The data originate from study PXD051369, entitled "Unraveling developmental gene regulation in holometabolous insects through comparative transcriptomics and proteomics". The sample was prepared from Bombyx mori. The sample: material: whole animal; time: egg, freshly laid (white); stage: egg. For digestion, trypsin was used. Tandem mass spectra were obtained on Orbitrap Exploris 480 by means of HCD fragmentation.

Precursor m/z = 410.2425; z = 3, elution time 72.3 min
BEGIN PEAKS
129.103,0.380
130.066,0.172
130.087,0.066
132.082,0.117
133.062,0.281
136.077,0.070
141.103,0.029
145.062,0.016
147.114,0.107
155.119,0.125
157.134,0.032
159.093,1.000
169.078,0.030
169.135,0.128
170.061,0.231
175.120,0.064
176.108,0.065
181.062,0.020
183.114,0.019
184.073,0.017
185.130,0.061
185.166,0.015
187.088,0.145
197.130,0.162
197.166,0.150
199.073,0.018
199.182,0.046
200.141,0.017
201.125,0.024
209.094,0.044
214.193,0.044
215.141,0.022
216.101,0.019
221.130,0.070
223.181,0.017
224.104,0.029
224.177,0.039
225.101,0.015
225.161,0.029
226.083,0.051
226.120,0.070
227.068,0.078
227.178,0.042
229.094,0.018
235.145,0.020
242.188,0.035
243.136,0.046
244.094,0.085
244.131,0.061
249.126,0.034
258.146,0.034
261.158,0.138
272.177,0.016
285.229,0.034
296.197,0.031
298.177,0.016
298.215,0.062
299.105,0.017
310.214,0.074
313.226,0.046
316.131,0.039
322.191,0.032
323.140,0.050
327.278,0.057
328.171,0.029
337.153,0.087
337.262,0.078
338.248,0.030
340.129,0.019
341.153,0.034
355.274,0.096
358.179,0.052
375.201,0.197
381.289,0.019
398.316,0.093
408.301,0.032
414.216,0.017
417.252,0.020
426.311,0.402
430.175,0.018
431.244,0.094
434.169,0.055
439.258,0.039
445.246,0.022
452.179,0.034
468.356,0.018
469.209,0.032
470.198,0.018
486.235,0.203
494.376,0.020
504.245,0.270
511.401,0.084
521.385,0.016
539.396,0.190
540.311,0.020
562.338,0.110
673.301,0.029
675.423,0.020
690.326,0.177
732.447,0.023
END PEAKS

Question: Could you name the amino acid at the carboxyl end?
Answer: K = lysine.

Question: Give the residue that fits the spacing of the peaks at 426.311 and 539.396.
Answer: A difference of 113.085 is observed; it matches leucine or isoleucine (L/I), residue mass 113.084.

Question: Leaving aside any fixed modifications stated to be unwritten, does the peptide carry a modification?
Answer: No, there is none to report.

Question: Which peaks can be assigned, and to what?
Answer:
147.114,y1
261.158,y2
375.201,y3
504.245,y4
690.326,y5
242.188,b2
355.274,b3
426.311,b4
539.396,b5
129.103,y1-H2O
130.087,y1-NH3
244.131,y2-NH3
358.179,y3-NH3
486.235,y4-H2O
673.301,y5-NH3
337.153,y5-NH3^2
224.177,b2-H2O
225.161,b2-NH3
337.262,b3-H2O
338.248,b3-NH3
169.135,b3-H2O^2
408.301,b4-H2O
521.385,b5-H2O
214.193,a2
327.278,a3
398.316,a4
511.401,a5
157.134,IA-CO internal
185.130,IA internal
199.182,LI-CO internal
216.101,EN-CO internal
226.083,EN-H2O internal
227.178,LI internal
229.094,NN internal
244.094,EN internal
298.215,LIA internal
316.131,WE internal
430.175,WEN internal
159.093,immonium W

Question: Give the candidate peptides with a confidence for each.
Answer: KLIALWENNK (confidence 99%)

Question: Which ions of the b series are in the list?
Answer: b2, b3, b4 and b5.

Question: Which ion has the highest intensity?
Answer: That peak, m/z 159.093, is immonium W: the immonium ion of tryptophan.